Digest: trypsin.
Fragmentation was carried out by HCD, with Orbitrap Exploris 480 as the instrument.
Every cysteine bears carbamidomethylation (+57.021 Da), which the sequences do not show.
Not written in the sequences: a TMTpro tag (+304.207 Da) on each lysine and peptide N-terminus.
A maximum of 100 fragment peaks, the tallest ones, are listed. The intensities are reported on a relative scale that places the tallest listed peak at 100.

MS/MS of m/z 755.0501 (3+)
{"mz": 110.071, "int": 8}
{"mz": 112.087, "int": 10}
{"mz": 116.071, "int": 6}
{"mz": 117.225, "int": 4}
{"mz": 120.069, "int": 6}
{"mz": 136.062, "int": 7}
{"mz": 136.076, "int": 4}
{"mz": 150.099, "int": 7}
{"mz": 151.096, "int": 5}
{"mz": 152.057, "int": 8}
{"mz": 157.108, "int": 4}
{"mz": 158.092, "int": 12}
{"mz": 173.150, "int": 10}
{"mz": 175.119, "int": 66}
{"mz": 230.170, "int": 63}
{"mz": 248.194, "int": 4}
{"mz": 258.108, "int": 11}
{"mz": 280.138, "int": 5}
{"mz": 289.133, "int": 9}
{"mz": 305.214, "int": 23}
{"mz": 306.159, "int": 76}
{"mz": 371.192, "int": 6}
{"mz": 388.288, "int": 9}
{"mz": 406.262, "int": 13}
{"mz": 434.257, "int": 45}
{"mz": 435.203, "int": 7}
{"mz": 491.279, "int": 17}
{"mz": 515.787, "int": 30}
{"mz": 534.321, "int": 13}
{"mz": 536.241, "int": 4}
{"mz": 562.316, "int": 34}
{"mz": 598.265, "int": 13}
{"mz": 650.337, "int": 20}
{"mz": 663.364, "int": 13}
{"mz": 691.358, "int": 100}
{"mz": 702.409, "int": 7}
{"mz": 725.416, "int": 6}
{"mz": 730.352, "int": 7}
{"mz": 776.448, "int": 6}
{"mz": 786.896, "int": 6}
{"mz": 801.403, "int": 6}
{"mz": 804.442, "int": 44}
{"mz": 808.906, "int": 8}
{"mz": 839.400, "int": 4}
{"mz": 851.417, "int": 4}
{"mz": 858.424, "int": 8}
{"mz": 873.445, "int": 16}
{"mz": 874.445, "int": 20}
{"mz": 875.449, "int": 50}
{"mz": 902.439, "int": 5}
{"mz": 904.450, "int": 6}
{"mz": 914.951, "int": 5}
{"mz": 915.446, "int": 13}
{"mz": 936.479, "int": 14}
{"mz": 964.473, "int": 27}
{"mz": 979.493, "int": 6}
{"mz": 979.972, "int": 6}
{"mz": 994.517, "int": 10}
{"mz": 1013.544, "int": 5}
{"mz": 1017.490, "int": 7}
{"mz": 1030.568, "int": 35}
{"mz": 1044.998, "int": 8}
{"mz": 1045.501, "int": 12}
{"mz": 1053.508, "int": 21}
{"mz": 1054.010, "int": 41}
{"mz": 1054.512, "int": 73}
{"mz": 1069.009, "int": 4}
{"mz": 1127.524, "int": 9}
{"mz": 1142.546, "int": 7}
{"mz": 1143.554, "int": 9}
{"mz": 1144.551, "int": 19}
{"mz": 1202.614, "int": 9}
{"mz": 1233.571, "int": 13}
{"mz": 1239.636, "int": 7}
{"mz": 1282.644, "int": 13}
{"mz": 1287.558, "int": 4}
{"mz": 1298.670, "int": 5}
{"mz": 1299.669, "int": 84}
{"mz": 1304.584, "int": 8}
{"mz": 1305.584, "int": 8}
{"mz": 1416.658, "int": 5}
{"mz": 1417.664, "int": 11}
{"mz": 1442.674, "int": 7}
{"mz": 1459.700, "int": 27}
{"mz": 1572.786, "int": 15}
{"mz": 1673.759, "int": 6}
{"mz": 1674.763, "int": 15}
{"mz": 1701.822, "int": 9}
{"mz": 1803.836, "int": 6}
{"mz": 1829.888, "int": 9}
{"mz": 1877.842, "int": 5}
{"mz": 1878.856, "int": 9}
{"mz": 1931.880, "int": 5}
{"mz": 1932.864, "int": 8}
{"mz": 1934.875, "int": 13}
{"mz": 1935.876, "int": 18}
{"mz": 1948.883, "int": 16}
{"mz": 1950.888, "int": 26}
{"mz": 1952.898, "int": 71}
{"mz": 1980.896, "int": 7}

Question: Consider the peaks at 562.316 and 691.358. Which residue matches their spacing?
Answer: Spacing 129.042 -> glutamate (E), residue mass 129.043.

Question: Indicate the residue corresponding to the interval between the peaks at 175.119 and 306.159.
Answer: The observed gap, 131.040, agrees with the residue mass of methionine (M), 131.040.

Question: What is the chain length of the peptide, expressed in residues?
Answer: 14 residues in total.

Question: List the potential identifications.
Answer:
1) EGAELCPGDKYEMR (99%)

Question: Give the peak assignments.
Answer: y1 = 175.12 | y2 = 306.16 | y3 = 435.20 | y4 = 598.27 | y5 = 1030.57 | y5 2+ = 515.79 | y7 = 1202.61 | y8 = 1299.67 | y8 2+ = 650.34 | y9 = 1459.70 | y9 2+ = 730.35 | y10 = 1572.79 | y10 2+ = 786.90 | y11 = 1701.82 | y11 2+ = 851.42 | y13 = 1829.89 | y13 2+ = 915.45 | b1 = 434.26 | b2 = 491.28 | b3 = 562.32 | b4 = 691.36 | b5 = 804.44 | b6 = 964.47 | b9 = 1233.57 | b12 2+ = 979.49 | y1-H2O = 157.11 | y1-NH3 = 158.09 | y2-NH3 = 289.13 | y5-NH3 = 1013.54 | y8-NH3 = 1282.64 | y9-NH3 = 1442.67 | a1 = 406.26 | a3 = 534.32 | a4 = 663.36 | a5 = 776.45 | a6 = 936.48 | GAE internal = 258.11 | GAEL internal = 371.19 | PGDK internal = 702.41 | KYE internal = 725.42 | PGDKYE internal = 994.52 | Imm-R-NH3 = 112.09 | Imm-Y = 136.08 | whole tag = 305.21

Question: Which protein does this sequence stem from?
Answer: Obscurin-like protein 1 (OBSL1, O75147), residues 1844 to 1857.

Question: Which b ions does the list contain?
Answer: b1, b2, b3, b4, b5, b6, b9 and b12.

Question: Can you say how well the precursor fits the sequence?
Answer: Calculation gives m/z 755.0496, hence an error of +0.7 ppm.